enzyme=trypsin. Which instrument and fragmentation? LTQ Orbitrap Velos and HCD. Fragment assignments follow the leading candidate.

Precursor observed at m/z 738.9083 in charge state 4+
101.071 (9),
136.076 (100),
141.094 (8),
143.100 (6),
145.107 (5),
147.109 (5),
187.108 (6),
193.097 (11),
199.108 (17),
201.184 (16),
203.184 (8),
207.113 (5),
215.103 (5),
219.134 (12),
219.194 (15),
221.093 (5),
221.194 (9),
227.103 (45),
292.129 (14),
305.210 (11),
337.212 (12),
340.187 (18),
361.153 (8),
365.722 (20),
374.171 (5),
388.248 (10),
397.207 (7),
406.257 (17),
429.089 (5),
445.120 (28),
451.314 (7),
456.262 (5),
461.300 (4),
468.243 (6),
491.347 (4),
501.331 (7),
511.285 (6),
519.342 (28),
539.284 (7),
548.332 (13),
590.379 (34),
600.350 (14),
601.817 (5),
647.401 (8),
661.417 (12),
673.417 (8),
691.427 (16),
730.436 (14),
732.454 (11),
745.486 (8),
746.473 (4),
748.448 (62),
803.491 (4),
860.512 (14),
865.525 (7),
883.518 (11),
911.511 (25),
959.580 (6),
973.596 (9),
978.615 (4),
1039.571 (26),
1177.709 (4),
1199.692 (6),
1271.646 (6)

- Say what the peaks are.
  101.071 imm. Q
136.076 imm. Y
187.108 DV-CO internal
193.097 GY-CO internal
199.108 PE-CO internal
215.103 DV internal
219.134 y2
221.093 GY internal
227.103 PE internal
292.129 YQ internal
305.210 whole tag
340.187 PEL internal
374.171 FPE internal
397.207 PELG internal
406.257 b1
468.243 PELGA internal
491.347 a2
501.331 b2-H2O
519.342 b2
539.284 PELGAA internal
548.332 K[iTRAQ8plex]D internal
590.379 b3
647.401 K[iTRAQ8plex]DV internal
661.417 LK[iTRAQ8plex]D internal
673.417 b4-H2O
691.427 b4
730.436 b5-H2O
732.454 ALK[iTRAQ8plex]D internal
746.473 K[iTRAQ8plex]DVV internal
748.448 b5
865.525 y5
883.518 a6
911.511 b6
978.615 y6
1039.571 b7
1177.709 y9
1271.646 b9-H2O

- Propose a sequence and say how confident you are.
  [iTRAQ8plex]-TLATGYQYSFPELGAALK[iTRAQ8plex]DVVT
ID confidence: 99%
Alternative assignments: -

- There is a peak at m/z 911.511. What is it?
  You are looking at b6 at m/z 911.511, which corresponds to the first 6 residues (TLATGY), charge 1+.

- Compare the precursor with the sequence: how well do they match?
  The calculated value is m/z 738.9099, and the resulting error is -2.2 ppm.

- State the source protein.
  Short chain dehydrogenase/reductase family 39U, member 1 (Sdr39u1, A0A8I6AMY4, Rattus norvegicus), residues 306 to 327; the same sequence is also encoded elsewhere (other genes: 1).